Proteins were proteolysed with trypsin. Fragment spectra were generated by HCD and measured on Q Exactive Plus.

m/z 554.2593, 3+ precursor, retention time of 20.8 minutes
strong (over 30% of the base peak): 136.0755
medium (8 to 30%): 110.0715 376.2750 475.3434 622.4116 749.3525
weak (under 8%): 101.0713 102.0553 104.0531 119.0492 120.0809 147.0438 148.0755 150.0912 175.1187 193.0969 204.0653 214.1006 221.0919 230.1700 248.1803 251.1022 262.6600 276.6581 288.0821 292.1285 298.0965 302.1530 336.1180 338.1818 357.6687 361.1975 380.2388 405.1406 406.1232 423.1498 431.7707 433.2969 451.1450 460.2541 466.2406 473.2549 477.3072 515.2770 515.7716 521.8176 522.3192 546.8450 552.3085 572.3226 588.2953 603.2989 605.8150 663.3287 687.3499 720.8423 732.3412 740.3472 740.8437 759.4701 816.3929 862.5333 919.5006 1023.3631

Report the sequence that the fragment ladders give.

Neutral mass 1659.756 Da (precursor m/z 554.2593, 3+).

y ladder (C-terminus first), start = water + proton (19.018):
y1 376.2750: +357.2572 = K(+229.16)
y2 475.3434: +99.0684 = V
y3 622.4116: +147.0682 = F
y4 759.4701: +137.0585 = H
y5 919.5006: +160.0305 = C(+57.02)
How far from the last y ion to MH+? 741.26 = residues left unassigned

For the b series, read from the N-terminus and start from a proton (1.007):
b2 221.0919: +220.0846 = a gap that fits G + Y (order open)
b3 336.1180: +115.0261 = D
b4 451.1450: +115.0270 = D

The complement of y 919.5006 lies 291.13 from b 451.1450: a gap that fits Q + Y (order open)

Reading, N- to C-terminus: [gap 220.0846]DD[gap 291.13]C(+57.02)HFVK(+229.16) (unresolved stretches are given as masses).

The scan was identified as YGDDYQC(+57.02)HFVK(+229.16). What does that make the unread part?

The gap of 220.0846 is YG, calculated 220.085.
The gap of 291.13 is YQ, calculated 291.122.
Total: 1659.755 Da calculated, 1659.756 Da from the precursor.

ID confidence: confident
Ion assignments: 376.28 (y1) | 475.34 (y2) | 622.41 (y3) | 759.47 (y4) | 380.24 (y4^2) | 919.50 (y5) | 460.25 (y5^2) | 605.82 (y7^2) | 663.33 (y8^2) | 720.84 (y9^2) | 749.35 (y10^2) | 221.09 (b2) | 336.12 (b3) | 451.15 (b4) | 515.77 (y6-NH3^2) | 740.35 (y10-H2O^2) | 740.84 (y10-NH3^2) | 193.10 (a2) | 423.15 (a4) | 288.08 (internal GDD) | 292.13 (internal YQ) | 298.10 (internal C(+57.02)H) | 101.07 (imm. Q) | 110.07 (imm. H) | 120.08 (imm. F) | 136.08 (imm. Y) | 230.17 (whole tag)